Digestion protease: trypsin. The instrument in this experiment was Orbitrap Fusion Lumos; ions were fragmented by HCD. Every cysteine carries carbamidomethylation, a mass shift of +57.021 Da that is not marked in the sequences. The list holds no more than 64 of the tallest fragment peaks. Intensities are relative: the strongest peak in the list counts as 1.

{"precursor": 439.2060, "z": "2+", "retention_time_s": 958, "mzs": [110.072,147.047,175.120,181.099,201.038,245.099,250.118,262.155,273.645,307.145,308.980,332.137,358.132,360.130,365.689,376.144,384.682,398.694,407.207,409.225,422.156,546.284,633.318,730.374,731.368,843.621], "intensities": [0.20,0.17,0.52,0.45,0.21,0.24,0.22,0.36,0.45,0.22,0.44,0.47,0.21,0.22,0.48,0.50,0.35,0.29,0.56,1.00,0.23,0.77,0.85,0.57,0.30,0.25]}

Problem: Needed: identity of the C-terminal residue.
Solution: The residue is arginine (R).

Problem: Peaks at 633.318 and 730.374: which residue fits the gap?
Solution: The spacing comes out at 97.056. That corresponds to proline (P), residue mass 97.053.

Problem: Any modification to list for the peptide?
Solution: Yes - oxidation on M1.

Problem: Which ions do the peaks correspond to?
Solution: 175.120 [y1 +R] | 262.155 [y2 +S] | 409.225 [y3 +F] | 546.284 [y4 +H] | 273.645 [y4^2] | 633.318 [y5 +S] | 730.374 [y6 +P] | 365.689 [y6^2] | 245.099 [b2 +M[Oxidation]P] | 332.137 [b3 +S] | 181.099 [b2-CH4SO] | 407.207 [p-CH4SO^2] | 110.072 [imm H]

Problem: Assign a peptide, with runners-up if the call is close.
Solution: M[Oxidation]PSHFSR - near certain

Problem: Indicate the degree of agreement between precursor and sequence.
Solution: Theoretical m/z 439.2029; mass error +7.1 ppm.

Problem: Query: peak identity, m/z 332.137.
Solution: The m/z 332.137 peak is b3, meaning the first 3 residues (MPS), charge 1+.

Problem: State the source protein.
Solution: Small ribosomal subunit protein eS19 (RPS19, P39019, Homo sapiens), residues 88 to 94.